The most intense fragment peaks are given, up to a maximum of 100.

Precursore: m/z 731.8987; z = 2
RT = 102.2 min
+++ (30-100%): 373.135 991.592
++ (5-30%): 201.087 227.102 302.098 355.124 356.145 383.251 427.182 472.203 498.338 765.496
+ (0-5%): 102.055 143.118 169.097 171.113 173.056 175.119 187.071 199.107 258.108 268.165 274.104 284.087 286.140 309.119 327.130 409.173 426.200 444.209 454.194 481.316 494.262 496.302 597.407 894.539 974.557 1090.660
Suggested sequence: DGEAVPEPAVPLLR [99%]
Modified residues: none
Chemical formula: C65H107N17O21
Monoisotopic mass: 1461.7827 Da
Precursor mass error: +0.1 ppm
Share of listed intensity explained: 93%
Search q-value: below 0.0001
Protein: Uncharacterized protein (CHLRE_03g183400v5, A8JH83)
Organism: Chlamydomonas reinhardtii
Precursor neutral mass: 1461.783 Da
Residues whose order the peaks leave open: D1-G2, P8-A9, P11-L13
Interpreted peaks: imm E (102.06) | internal-AV-CO (143.12) | internal-PA (169.10) | internal-AV (171.11) | b2 (173.06) | y1 (175.12) | internal-GE (187.07) | internal-PE-CO (199.11) | internal-EA (201.09) | internal-PE (227.10) | internal-GEA (258.11) | internal-AVP (268.17) | a3 (274.10) | b3-H2O (284.09) | b3 (302.10) | b4-H2O (355.12) | b4 (373.14) | y7 2+ (383.25) | a5 (444.21) | b5-H2O (454.19) | b5 (472.20) | y4-NH3 (481.32) | internal-PEPAV (494.26) | y9 2+ (496.30) | y4 (498.34) | y5 (597.41) | y7 (765.50) | y8 (894.54) | y9-NH3 (974.56) | y9 (991.59) | y10 (1090.66)

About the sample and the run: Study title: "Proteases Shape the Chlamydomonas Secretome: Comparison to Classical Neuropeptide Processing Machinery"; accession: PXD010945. Sampled organism(s): Chlamydomonas reinhardtii. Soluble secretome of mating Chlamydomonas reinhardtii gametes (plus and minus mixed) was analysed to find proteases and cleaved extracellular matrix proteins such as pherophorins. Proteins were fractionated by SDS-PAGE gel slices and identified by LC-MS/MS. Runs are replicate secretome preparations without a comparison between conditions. Sample details: material: soluble secretome of mating gametes; extract: SDS-PAGE gel slice, tryptic digest. The proteins had been digested by trypsin. These spectra were measured on Orbitrap Fusion.